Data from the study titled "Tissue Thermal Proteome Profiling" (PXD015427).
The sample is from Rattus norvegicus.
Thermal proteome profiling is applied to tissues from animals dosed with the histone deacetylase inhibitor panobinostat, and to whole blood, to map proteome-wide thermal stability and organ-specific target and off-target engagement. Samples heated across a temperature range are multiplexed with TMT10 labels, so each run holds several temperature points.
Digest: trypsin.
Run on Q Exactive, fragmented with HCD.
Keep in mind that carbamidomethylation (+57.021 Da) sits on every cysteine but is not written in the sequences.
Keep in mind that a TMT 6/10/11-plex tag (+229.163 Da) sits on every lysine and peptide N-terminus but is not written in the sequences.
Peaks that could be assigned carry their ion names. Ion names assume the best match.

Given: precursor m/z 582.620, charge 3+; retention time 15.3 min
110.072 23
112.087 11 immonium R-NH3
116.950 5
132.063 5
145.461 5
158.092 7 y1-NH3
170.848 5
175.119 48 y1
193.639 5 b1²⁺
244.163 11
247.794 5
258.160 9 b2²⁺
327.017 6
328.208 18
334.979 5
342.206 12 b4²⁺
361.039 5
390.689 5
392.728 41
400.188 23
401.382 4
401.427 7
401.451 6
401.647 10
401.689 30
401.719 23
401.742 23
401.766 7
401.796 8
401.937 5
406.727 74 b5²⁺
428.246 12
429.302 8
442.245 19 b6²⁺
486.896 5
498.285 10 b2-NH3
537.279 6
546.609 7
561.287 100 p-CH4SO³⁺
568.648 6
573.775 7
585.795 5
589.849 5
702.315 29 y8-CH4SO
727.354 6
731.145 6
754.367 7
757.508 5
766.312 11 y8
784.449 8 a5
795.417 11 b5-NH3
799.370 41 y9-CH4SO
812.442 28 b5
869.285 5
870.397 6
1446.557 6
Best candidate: REPAEAPGGGTGM[Oxidation]DR (secure)
Elemental formula: C67[13C]4H117N22[15N]O26S; Matched intensity: 52%; Bonds covered: 7 of 14; Protein match: Scaffold attachment factor B1 (Safb, O88453); Protein positions: 317-331; Organism: Rattus norvegicus; Residues whose order the peaks leave open: P3-A4, G8-D14